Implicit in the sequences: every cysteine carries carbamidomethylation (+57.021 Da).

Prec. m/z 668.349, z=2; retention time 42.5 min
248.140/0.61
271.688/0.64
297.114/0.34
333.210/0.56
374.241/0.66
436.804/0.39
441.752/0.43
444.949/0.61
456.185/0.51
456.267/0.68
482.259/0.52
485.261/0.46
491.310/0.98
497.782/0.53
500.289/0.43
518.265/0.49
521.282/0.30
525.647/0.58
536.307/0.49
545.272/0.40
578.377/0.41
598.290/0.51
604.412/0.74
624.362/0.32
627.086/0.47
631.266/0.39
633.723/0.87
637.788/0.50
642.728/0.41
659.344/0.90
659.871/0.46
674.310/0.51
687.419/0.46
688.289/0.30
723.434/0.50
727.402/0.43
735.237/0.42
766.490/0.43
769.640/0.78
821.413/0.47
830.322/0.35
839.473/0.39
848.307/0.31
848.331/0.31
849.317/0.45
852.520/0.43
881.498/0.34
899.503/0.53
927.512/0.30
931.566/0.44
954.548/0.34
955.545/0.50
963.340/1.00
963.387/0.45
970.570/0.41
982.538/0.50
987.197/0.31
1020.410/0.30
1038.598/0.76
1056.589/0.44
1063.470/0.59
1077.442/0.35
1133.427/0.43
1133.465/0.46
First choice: QFKLLGPDVGFD
Est. probability: 0.50
Fragment annotation:
687.419,b6
899.503,b8
631.266,y6-H2O
688.289,y7-H2O
500.289,b4-NH3
881.498,b8-H2O
248.140,a2
659.344,prec-H2O^2

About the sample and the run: Species listed for the study: Saccharomyces cerevisiae and Escherichia coli str. K-12 substr. W3110. Experimental condition: extract: newly synthesised protein eluate (amino acid-blocked streptavidin beads). Protease used: trypsin. The data come from Bruker Daltonics timsTOF series.